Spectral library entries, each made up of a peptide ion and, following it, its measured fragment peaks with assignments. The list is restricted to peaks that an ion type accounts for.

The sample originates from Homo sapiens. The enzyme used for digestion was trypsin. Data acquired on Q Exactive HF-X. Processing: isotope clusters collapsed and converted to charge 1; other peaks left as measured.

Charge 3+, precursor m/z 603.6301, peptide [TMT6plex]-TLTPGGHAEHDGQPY
110.071|696 imm H
136.076|111 imm Y
230.170|690 tag ion
279.134|1000 y2
331.218|140 b1
438.173|93 HDGQ internal
444.302|246 b2
545.349|438 b3
756.445|248 b6
865.510|188 a7
893.504|451 b7
1093.583|89 b9
1202.647|95 a10
1230.641|128 b10
1402.693|198 b12
Probability correct: 99%

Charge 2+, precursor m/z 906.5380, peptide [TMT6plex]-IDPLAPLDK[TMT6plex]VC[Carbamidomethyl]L
230.170|1000 tag ion
315.259|129 a1
343.254|151 b1
458.281|546 b2
711.446|51 b9(2+)
739.454|101 b5
748.459|113 y4
1073.622|196 y7
1144.662|46 y8
1354.793|151 y10
1812.064|374 precursor
Probability correct: 99%

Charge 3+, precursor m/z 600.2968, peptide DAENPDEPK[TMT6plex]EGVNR
102.055|160 imm E
112.087|34 imm R-NH3
159.076|546 a2
175.119|183 y1
185.092|38 PD-CO internal
187.071|435 b2
201.087|39 AE internal
213.087|129 PD internal
226.082|116 EN-H2O internal
230.170|74 tag ion
244.093|73 EN internal
272.135|52 y2-NH3
298.103|38 b3-H2O
316.114|115 b3
342.129|65 PDE internal
445.251|183 y4
574.294|39 y5
584.361|43 EPK[TMT6plex] internal
1011.583|52 y7-NH3
1028.605|934 y7
1139.637|251 y8-H2O
1157.648|694 y8
1255.653|60 y9-NH3
1272.675|247 y9
1352.704|96 y10-NH3
1369.727|1000 y10
1466.746|50 y11-NH3
Probability correct: 99%

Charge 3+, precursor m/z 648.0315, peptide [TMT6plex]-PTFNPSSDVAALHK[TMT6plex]
110.072|358 imm H
120.081|96 imm F
157.098|45 PS-CO internal
185.093|49 PS internal
230.171|864 tag ion
376.277|727 y1
387.152|223 PSSD internal
428.273|127 b2
513.337|1000 y2
547.346|56 a3
575.341|204 b3
626.421|233 y3
661.390|62 a4
689.385|906 b4
697.459|227 y4
768.497|201 y5
845.476|62 a6
873.471|135 b6
1058.509|81 b8-NH3
1075.530|481 b8
1174.599|51 b9
1245.637|59 b10
1253.709|43 y10
1316.673|50 b11
Probability correct: 99%